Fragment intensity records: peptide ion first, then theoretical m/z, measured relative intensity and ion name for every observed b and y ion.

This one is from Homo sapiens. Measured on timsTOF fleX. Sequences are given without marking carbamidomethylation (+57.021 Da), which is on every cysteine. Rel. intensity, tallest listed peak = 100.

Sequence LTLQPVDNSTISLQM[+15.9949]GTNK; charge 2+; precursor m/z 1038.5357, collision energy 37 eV
1. peak 328.223 I=96.1 b3
2. peak 419.225 I=53.2 y4
3. peak 456.282 I=94.8 b4
4. peak 652.403 I=52.0 b6
5. peak 694.319 I=76.6 y6
6. peak 881.473 I=33.8 b8
7. peak 894.435 I=100.0 y8
8. peak 1007.519 I=67.5 y9
9. peak 1182.636 I=66.2 b11
10. peak 1620.790 I=77.9 y15

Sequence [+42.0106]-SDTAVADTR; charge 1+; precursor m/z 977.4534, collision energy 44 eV
1. peak 276.167 I=92.1 y2
2. peak 391.194 I=100.0 y3
3. peak 417.162 I=56.2 b4
4. peak 632.336 I=65.8 y6
5. peak 733.384 I=37.7 y7

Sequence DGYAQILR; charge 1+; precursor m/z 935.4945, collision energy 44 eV
1. peak 336.119 I=100.0 b3
2. peak 407.156 I=36.2 b4
3. peak 535.215 I=84.5 b5
4. peak 648.299 I=84.5 b6
5. peak 820.468 I=79.3 y7

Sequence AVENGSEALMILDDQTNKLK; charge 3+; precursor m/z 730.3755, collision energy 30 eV
1. peak 414.198 I=72.4 b4
2. peak 558.252 I=46.8 b6
3. peak 594.335 I=75.5 y10(2+)
4. peak 659.855 I=76.6 y11(2+)
5. peak 731.441 I=22.3 y6
6. peak 751.916 I=9.6 y13(2+)
7. peak 758.332 I=9.6 b8
8. peak 816.437 I=90.4 y14(2+)
9. peak 846.468 I=100.0 y7
10. peak 859.953 I=33.0 y15(2+)
11. peak 871.416 I=62.7 b9
12. peak 888.464 I=69.1 y16(2+)
13. peak 945.485 I=91.5 y17(2+)
14. peak 961.495 I=53.2 y8
15. peak 1010.007 I=61.7 y18(2+)
16. peak 1074.579 I=21.3 y9
17. peak 1187.663 I=21.3 y10
18. peak 1318.703 I=42.6 y11

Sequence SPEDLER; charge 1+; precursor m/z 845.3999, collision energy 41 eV
1. peak 417.246 I=100.0 y3
2. peak 429.162 I=78.0 b4
3. peak 532.273 I=32.9 y4
4. peak 542.246 I=53.7 b5
5. peak 661.315 I=78.0 y5
6. peak 671.288 I=61.0 b6
7. peak 758.368 I=39.0 y6

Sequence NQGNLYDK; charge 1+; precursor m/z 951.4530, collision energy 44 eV
1. peak 414.173 I=87.0 b4
2. peak 425.203 I=94.8 y3
3. peak 527.257 I=79.2 b5
4. peak 690.321 I=100.0 b6
5. peak 709.352 I=94.8 y6
6. peak 805.348 I=76.6 b7

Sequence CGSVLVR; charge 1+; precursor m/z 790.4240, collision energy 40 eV
1. peak 305.091 I=20.8 b3
2. peak 404.160 I=55.4 b4
3. peak 486.340 I=100.0 y4
4. peak 517.244 I=58.4 b5
5. peak 616.312 I=52.3 b6
6. peak 630.393 I=50.0 y6